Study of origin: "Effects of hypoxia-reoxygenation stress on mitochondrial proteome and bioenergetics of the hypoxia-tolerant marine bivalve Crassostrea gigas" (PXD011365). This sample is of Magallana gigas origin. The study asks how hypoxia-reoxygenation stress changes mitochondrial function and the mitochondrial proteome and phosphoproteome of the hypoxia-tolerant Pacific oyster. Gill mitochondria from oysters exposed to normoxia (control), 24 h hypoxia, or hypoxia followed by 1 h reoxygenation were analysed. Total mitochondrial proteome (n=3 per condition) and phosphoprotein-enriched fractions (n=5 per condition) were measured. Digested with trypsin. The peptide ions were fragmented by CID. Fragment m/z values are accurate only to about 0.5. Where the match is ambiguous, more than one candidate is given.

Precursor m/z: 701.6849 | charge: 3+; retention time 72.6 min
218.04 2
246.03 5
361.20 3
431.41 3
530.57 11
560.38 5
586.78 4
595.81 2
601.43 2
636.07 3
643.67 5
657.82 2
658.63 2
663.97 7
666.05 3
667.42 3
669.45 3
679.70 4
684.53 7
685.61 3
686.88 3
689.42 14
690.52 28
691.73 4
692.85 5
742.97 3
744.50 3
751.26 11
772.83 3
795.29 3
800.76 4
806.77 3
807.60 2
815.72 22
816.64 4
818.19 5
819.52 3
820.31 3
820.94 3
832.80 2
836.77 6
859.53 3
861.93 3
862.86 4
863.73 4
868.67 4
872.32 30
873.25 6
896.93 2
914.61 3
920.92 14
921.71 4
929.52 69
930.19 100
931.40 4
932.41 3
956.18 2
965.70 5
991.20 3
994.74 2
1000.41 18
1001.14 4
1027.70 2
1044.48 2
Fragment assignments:
mz,ion
929.52,y15(2+)
872.32,y14(2+)
815.72,y13(2+)
689.42,y5
920.92,y15-NH3(2+) or y15-H2O(2+)
530.57,y8(2+)
751.26,y12(2+)
246.03,b2
361.20,b3
218.04,a2
1044.48,b9
Candidates:
  NMDLENTLIKLEEEQQR: confident
Modifications: none
Elemental formula: C87H147N25O33S
Share of listed intensity explained: 36%
Bond coverage: 6 of 16